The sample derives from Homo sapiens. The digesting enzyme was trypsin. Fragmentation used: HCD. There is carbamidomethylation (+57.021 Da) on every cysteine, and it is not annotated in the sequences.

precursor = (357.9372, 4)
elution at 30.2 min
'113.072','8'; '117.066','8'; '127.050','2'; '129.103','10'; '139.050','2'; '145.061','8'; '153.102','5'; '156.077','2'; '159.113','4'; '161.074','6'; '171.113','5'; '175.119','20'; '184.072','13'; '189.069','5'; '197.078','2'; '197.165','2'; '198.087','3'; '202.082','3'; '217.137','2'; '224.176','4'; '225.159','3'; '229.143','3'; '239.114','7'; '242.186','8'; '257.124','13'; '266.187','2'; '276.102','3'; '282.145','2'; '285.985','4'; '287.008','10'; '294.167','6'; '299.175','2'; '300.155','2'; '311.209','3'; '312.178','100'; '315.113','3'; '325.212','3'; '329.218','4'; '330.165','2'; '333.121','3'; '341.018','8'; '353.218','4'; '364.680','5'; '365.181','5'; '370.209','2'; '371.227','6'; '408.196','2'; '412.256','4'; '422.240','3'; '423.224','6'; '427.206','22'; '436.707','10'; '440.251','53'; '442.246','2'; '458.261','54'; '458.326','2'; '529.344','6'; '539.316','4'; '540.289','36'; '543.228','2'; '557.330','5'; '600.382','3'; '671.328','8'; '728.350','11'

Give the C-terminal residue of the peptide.
Arginine (R)

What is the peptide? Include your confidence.
KLESVGSGMLDHR
Probability correct: 0.99

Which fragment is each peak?
- 175.119: y1
- 312.178: y2
- 427.206: y3
- 540.289: y4
- 671.328: y5
- 728.350: y6
- 364.680: y6 2+
- 408.196: y7 2+
- 436.707: y8 2+
- 242.186: b2
- 371.227: b3
- 458.261: b4
- 557.330: b5
- 294.167: y2-H2O
- 224.176: b2-H2O
- 225.159: b2-NH3
- 353.218: b3-H2O
- 440.251: b4-H2O
- 539.316: b5-H2O
- 117.066: int(GS-CO)
- 127.050: int(GS-H2O)
- 145.061: int(GS)
- 161.074: int(GM-CO)
- 184.072: int(GSG-H2O)
- 189.069: int(GM)
- 202.082: int(GSG)
- 276.102: int(SGM)
- 330.165: int(LES)
- 333.121: int(GSGM)

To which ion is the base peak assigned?
You are looking at y2 at m/z 312.178, which corresponds to the last 2 residues (HR), charge 1+.